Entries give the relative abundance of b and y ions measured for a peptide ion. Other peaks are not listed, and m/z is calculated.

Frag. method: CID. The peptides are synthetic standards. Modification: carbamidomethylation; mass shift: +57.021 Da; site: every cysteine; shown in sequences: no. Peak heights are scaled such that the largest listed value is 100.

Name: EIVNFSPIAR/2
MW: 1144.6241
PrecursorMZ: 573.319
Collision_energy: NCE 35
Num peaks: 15
175.12 2 y1
243.13 11 b2
246.16 5 y2
342.20 6 b3
359.24 1 y3
402.72 6 y7^2
452.26 27 y8^2
456.25 56 b4
543.32 100 y5
603.31 16 b5
690.35 40 b6
787.40 2 b7
804.44 44 y7
903.50 29 y8
971.52 2 b9

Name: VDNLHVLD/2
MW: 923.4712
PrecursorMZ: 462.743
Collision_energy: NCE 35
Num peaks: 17
134.04 9 y1
215.10 35 b2
247.13 20 y2
329.15 11 b3
339.68 13 b6^2
346.20 11 y3
355.70 6 y6^2
396.22 100 b7^2
413.21 13 y7^2
442.23 13 b4
483.26 22 y4
579.29 22 b5
596.34 13 y5
678.36 48 b6
710.38 78 y6
791.44 83 b7
825.41 31 y7

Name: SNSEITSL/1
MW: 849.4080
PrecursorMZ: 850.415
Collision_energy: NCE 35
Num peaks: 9
289.11 3 b3
320.18 2 y3
418.16 24 b4
433.27 16 y4
531.24 99 b5
562.31 7 y5
632.29 91 b6
649.34 13 y6
719.32 100 b7

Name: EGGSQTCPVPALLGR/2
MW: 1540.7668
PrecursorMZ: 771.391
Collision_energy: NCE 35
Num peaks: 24
232.14 5 y2
345.22 8 y3
458.31 8 y4
459.18 2 b5
491.78 1 y9^2
529.35 2 y5
542.30 15 y10^2
560.23 4 b6
606.33 2 y11^2
626.40 100 y6
649.85 5 y12^2
678.36 4 y13^2
706.87 1 y14^2
720.26 10 b7
725.47 5 y7
822.52 74 y8
916.38 25 b9
982.55 35 y9
1083.60 23 y10
1084.47 13 b11
1197.56 6 b12
1211.66 2 y11
1310.64 11 b13
1367.66 1 b14